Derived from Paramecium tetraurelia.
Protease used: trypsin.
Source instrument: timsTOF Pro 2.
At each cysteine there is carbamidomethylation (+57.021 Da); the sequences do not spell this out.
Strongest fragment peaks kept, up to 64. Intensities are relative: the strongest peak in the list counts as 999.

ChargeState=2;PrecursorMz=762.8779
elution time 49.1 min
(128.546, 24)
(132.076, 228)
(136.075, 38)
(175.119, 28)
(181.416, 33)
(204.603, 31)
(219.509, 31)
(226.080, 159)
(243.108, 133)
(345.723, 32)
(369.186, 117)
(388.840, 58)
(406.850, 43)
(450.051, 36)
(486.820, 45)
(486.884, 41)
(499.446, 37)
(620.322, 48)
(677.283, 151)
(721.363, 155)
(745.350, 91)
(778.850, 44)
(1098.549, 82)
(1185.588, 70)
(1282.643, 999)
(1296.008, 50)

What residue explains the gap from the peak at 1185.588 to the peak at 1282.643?
The peaks are 97.055 apart, matching proline (P) with residue mass 97.053.

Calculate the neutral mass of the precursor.
By the relation M = (m/z − 1.00728) × 2, M is 1523.741 Da.

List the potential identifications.
NQPSTYLTTIACR
Estimated probability: 0.99

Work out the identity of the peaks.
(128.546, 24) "?"
(132.076, 228) "?"
(136.075, 38) "immonium Y"
(175.119, 28) "y1"
(181.416, 33) "?"
(204.603, 31) "?"
(219.509, 31) "?"
(226.080, 159) "b2-NH3"
(243.108, 133) "b2"
(345.723, 32) "?"
(369.186, 117) "?"
(388.840, 58) "?"
(406.850, 43) "?"
(450.051, 36) "?"
(486.820, 45) "?"
(486.884, 41) "?"
(499.446, 37) "?"
(620.322, 48) "y5"
(677.283, 151) "?"
(721.363, 155) "y6"
(745.350, 91) "?"
(778.850, 44) "?"
(1098.549, 82) "y9"
(1185.588, 70) "y10"
(1282.643, 999) "y11"
(1296.008, 50) "?"